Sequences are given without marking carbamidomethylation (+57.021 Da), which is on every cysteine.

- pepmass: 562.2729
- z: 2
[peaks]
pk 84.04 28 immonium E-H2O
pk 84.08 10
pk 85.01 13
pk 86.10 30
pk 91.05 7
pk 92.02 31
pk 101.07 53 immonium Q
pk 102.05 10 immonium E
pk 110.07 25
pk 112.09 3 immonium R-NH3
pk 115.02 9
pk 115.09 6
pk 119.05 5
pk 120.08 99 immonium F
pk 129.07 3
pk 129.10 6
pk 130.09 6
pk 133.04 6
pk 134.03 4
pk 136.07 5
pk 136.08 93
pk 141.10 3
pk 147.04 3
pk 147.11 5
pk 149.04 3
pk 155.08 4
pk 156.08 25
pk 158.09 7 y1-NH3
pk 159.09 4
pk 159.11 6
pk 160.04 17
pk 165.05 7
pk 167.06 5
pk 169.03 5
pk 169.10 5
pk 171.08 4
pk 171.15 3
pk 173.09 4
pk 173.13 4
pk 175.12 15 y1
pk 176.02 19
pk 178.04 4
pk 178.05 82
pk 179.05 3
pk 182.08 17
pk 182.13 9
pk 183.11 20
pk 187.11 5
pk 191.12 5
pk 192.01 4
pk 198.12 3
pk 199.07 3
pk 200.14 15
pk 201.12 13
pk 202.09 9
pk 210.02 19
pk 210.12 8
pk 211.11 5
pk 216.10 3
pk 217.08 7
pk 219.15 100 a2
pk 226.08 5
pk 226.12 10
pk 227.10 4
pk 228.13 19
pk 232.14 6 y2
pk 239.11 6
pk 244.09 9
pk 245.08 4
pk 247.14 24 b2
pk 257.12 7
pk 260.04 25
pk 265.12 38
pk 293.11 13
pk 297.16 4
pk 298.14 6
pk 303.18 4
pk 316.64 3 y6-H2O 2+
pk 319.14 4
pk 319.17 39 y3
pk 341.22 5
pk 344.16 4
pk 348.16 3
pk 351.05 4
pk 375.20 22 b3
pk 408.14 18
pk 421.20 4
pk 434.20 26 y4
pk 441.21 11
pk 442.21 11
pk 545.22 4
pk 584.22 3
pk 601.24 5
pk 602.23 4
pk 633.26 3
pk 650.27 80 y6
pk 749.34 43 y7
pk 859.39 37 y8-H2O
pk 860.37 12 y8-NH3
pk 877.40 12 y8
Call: FVQVSEDSGR
Match confidence: very strong
Formula: C47H74N14O18
Theoretical neutral mass: 1122.5306 Da
Precursor error: +0.6 ppm
Intensity explained: 42%
Neutral mass: 1122.531 Da

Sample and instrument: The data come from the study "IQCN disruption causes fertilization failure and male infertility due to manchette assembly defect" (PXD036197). Organism of origin: Mus musculus. Recorded for this sample: strain: C57BL/6J; material: testis; time: 8 weeks of age; extract: calmodulin immunoprecipitation eluate. Enzymatic digestion was performed using trypsin. MS used: Q Exactive HF. Fragment peaks have been charge-reduced to 1+ wherever their charge could be determined.